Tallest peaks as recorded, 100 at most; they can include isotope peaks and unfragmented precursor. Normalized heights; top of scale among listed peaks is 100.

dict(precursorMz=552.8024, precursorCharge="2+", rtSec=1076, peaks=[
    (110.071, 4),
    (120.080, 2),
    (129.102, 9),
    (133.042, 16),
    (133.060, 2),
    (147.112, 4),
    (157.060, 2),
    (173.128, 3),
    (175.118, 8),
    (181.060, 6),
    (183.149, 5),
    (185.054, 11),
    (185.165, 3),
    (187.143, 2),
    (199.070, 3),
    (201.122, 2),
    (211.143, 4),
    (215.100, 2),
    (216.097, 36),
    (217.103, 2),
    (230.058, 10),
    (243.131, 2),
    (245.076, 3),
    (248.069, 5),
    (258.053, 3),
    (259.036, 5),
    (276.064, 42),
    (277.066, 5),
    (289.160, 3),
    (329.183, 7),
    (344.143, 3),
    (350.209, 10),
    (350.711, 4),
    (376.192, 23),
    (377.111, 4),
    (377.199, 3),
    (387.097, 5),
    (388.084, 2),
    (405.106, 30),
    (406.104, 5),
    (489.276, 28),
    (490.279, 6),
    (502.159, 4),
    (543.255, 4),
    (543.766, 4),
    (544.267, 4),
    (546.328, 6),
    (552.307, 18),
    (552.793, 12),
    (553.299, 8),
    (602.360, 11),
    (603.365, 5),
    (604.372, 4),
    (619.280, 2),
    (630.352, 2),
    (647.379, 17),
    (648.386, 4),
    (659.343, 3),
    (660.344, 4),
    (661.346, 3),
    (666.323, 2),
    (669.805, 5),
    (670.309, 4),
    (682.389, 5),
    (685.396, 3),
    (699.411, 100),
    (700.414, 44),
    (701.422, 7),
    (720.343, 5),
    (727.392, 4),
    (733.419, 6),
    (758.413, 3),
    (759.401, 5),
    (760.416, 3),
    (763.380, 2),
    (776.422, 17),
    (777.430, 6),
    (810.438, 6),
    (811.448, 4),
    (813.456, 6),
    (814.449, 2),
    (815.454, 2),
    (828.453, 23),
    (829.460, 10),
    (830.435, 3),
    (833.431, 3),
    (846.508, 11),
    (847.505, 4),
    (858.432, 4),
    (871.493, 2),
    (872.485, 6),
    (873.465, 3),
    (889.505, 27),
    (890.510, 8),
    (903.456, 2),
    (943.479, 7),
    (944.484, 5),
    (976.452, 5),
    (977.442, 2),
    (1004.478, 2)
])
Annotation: 175.118 (y1), 546.328 (y4), 647.379 (y5), 776.422 (y6), 889.505 (y7), 216.097 (b2), 329.183 (b3), 630.352 (y5-17), 758.413 (y6-18), 759.401 (y6-17), 871.493 (y7-18), 872.485 (y7-17), 199.070 (b2-17), 217.103 (b2+i), 648.386 (y5+i), 777.430 (y6+i), 890.510 (y7+i)
ID: SQLETSLK(carb)R 90%
Mods: carbamylation on K8
Chemical formula: C45H81N15O17
Monoisotopic mass: 1103.5935 Da
Precursor mass error: -2.9 ppm
Measured neutral mass: 1103.590 Da
Residues the ladder does not order: S1-Q2, S6-K8

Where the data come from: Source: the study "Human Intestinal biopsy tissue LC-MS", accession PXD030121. Organism(s): Homo sapiens. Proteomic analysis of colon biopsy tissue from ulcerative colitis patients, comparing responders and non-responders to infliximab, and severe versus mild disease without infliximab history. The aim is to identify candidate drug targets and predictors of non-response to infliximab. Enzyme: trypsin. Instrument = Orbitrap Exploris 480; fragmentation = HCD.